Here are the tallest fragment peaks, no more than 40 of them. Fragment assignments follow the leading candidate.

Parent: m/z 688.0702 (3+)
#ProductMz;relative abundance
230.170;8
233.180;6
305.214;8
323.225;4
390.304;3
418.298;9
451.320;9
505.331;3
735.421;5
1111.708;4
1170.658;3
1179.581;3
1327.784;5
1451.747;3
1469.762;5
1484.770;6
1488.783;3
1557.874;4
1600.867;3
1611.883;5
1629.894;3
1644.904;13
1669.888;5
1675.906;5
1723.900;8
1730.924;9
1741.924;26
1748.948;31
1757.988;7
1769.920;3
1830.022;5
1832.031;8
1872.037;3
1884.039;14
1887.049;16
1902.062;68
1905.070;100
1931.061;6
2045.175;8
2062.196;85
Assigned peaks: y1 = 451.320; y4 = 1111.708; y6 = 1327.784; y8 = 1557.874; y9 = 1644.904; b1 = 418.298; b2 = 505.331; b4 = 735.421; b8 = 1179.581; b9 = 1611.883; a1 = 390.304; prec = 2062.196; intact tag = 305.214
Proposed sequence: [TMTpro]-LSTESENNK[TMTpro]K[TMTpro] [0.90]
Formula: C70[13C]21H155N17[15N]6O29
Backbone bonds with an ion: 6 of 9
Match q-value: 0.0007
Neutral mass: 2061.189 Da
Order not fixed by the main ion series: T3-E4, S5-E6

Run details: The biological material was derived from Rattus norvegicus. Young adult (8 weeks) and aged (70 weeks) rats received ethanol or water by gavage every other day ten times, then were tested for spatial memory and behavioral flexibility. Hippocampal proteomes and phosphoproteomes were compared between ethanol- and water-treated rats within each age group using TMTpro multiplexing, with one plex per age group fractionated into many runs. The sample: material: hippocampus; time: aged (70 weeks old at start); tmt mix: ethanol gavage and water gavage rats; fraction: 6. Peptides were produced with trypsin as the protease. The mass spectrometer used for acquisition was Q Exactive HF.